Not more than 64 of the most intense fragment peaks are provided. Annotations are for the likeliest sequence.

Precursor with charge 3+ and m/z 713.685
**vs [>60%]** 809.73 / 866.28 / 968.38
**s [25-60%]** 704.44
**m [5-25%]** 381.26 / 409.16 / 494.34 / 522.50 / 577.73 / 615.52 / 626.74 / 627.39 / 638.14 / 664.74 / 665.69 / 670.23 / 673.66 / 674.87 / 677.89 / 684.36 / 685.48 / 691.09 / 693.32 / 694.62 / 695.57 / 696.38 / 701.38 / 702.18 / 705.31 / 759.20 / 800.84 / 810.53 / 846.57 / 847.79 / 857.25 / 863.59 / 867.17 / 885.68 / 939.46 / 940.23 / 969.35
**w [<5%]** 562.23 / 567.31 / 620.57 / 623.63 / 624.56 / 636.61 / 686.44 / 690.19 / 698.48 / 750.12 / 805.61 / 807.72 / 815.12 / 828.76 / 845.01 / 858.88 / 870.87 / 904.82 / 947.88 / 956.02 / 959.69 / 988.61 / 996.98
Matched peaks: y(13)(2+) at 759.20 | y(14)(2+) +T at 809.73 | y(15)(2+) +I at 866.28 | y(17)(2+) +GF at 968.38 | b(4) at 409.16 | b(5) +I at 522.50
Hits:
  GFGFITFDTEEAVDNVLHK, probability 0.99
Mods: none
Bonds covered: 4 of 18
Protein: RRM domain-containing protein (SELMODRAFT_4658, D8QX45)
Protein positions: 146-164
Protein's organism: Selaginella moellendorffii
Observed mass: 2138.033 Da

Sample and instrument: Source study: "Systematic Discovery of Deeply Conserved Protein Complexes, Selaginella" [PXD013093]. This sample is of Selaginella moellendorffii origin. Digested with trypsin. Spectra were acquired on Orbitrap Fusion Lumos. Expect fragment mass errors of up to 0.5 m/z.